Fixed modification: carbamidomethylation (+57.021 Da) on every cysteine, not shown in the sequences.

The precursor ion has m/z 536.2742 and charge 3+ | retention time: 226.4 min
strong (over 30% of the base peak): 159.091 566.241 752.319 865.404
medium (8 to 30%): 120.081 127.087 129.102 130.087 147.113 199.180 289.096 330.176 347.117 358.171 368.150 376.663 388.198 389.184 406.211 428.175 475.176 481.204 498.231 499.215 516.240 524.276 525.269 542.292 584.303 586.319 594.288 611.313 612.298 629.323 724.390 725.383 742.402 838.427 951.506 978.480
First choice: [Carbamyl]-SAKDALLLWCQMK, 99%
Monoisotopic mass: 1605.8007 Da; Error: +0.0 ppm; Cleavages seen: 8 of 12
Peak assignments: y1 = 147.11, y3 = 406.21, y4 = 566.24, y5 = 752.32, y5++ = 376.66, y6 = 865.40, y7 = 978.48, b3 = 330.18, b5 = 516.24, b6 = 629.32, b7 = 742.40, y1-H2O = 129.10, y1-NH3 = 130.09, y3-H2O = 388.20, y3-NH3 = 389.18, y5-NH3++ = 368.15, b4-NH3 = 428.18, b5-H2O = 498.23, b5-NH3 = 499.22, b6-H2O = 611.31, b6-NH3 = 612.30, b7-H2O = 724.39, b7-NH3 = 725.38, internal CQ = 289.10, internal WC = 347.12, internal WCQ = 475.18, imm. W = 159.09

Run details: The sample is from Homo sapiens. Sample conditions: strain: LoVo. Digestion of the proteins employed trypsin. Tandem mass spectra were obtained by HCD.